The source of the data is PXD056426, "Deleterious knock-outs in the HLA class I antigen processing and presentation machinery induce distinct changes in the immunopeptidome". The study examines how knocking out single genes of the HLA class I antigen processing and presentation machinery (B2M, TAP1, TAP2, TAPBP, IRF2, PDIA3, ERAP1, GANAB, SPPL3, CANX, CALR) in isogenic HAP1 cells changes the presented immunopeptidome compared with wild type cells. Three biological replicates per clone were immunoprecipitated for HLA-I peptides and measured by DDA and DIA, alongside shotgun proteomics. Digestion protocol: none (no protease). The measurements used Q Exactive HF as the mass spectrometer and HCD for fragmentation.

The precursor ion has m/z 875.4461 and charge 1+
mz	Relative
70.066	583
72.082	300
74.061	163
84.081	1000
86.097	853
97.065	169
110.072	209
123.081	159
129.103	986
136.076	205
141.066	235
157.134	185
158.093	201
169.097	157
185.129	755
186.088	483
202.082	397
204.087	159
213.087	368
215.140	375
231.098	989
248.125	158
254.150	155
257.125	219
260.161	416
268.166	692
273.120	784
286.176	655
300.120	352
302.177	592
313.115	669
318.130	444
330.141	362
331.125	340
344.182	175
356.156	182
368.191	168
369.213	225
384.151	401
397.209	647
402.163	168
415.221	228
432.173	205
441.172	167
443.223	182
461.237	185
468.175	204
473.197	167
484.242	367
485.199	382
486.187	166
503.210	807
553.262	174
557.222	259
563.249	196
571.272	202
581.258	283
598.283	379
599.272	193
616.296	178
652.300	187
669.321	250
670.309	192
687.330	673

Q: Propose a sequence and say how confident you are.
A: ALTESNAGL
P(correct): 90%
Close rivals: nothing close

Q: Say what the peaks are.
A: 74.061 (T immonium), 86.097 (L/I immonium), 157.134 (a2), 185.129 (b2), 260.161 (y3), 273.120 (int(SNA)), 286.176 (b3), 300.120 (int(TES-H2O)), 313.115 (int(ESN-H2O)), 318.130 (int(TES)), 330.141 (int(SNAG)), 331.125 (int(ESN)), 344.182 (int(LTE)), 397.209 (b4-H2O), 402.163 (int(ESNA)), 415.221 (b4), 432.173 (int(TESN)), 443.223 (y5-H2O), 461.237 (y5), 484.242 (b5-H2O), 598.283 (b6-H2O), 599.272 (b6-NH3), 616.296 (b6), 669.321 (b7-H2O), 670.309 (b7-NH3), 687.330 (b7)